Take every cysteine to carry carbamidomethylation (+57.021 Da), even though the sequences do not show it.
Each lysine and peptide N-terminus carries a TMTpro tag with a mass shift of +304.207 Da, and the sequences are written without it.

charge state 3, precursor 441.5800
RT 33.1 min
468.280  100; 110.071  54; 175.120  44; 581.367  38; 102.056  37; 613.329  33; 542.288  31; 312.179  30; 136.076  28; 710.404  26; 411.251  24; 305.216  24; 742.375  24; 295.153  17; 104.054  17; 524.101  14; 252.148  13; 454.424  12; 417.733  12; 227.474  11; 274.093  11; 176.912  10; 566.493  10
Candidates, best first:
- YIEAMVHR	99%
Molecular formula: C53[13C]7H96N14[15N]2O15S
Theoretical neutral mass: 1321.7137 Da
Precursor error: +3.4 ppm
Explained intensity: 85%
Cleavages seen: 7 of 7
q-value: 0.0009
Protein's organism: Mus musculus
Neutral mass: 1321.718 Da
What each peak is: 102.06 immonium E | 104.05 immonium M | 110.07 immonium H | 136.08 immonium Y | 175.12 y1 | 295.15 y2-NH3 | 305.22 tag ion | 312.18 y2 | 411.25 y3 | 468.28 b1 | 542.29 y4 | 581.37 b2 | 613.33 y5 | 710.40 b3 | 742.38 y6

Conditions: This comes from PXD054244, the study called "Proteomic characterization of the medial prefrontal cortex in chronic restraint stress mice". The sample analysed here came from Mus musculus. The proteins were cleaved with trypsin. Spectrometer: Orbitrap Fusion Lumos.